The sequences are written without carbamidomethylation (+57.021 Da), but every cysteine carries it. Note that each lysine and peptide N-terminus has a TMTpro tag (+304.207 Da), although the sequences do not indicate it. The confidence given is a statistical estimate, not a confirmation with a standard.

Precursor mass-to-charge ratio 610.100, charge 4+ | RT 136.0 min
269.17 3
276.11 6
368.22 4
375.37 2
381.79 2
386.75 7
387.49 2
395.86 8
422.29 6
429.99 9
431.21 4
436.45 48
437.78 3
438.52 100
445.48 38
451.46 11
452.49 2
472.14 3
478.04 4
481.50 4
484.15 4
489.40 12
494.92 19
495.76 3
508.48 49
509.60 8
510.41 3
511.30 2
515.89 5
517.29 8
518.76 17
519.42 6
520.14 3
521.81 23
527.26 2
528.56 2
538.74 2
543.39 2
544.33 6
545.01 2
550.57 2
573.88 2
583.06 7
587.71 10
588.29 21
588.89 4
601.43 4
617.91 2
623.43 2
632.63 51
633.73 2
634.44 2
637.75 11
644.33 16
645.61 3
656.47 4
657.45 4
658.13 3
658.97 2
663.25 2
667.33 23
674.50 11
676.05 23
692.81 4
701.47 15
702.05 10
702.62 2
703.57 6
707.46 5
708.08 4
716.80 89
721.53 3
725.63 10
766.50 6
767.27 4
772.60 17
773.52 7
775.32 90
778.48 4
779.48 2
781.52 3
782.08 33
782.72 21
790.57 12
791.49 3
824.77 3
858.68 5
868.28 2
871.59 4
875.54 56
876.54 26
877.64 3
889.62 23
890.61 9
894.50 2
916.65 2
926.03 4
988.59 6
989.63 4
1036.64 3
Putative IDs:
- ALVDSVFQVSVLPGNVGYLR (confidence 99%)
Formula: C106[13C]7H182N26[15N]2O31
Theoretical neutral mass: 2436.3701 Da
Intensity explained: 66%
Bond coverage: 14 of 19
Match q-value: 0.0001
Taxon: Mus musculus
Observed mass: 2436.371 Da
Order not fixed by the main ion series: A1-L2, V3-D4, N15-V16, Y18-R20
Fragment matches: 395.86 (b5^2+) | 438.52 (y8^2+) | 445.48 (b6^2+) | 451.46 (y3) | 452.49 (y3 M+1) | 489.40 (b2) | 494.92 (y9^2+) | 508.48 (y4) | 509.60 (y4 M+1) | 587.71 (y11^2+) | 632.63 (b9^2+) | 637.75 (y12^2+) | 676.05 (b10^2+) | 701.47 (y13^2+) | 703.57 (b4) | 716.80 (b11-H2O^2+) | 721.53 (y6) | 725.63 (b11^2+) | 772.60 (b5-H2O) | 773.52 (b5-H2O M+1) | 775.32 (y14^2+) | 778.48 (y7) | 779.48 (y7 M+1) | 782.08 (b12^2+) | 790.57 (b5) | 791.49 (b5 M+1) | 871.59 (b6-H2O) | 875.54 (y8) | 876.54 (y8 M+1) | 889.62 (b6) | 890.61 (b6 M+1) | 988.59 (y9) | 989.63 (y9 M+1) | 1036.64 (b7)

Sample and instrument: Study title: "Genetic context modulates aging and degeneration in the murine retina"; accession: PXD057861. The sample under study is from Mus musculus. The sample: material: retina; mixed conditions: nine mouse strains at 4, 12 and 18 months, both sexes, plus pooled carrier channel. The peptides come from proteins digested with trypsin. MS/MS on Orbitrap Eclipse, fragmentation by CID. Fragments were measured at unit resolution, so match them within 0.5 m/z.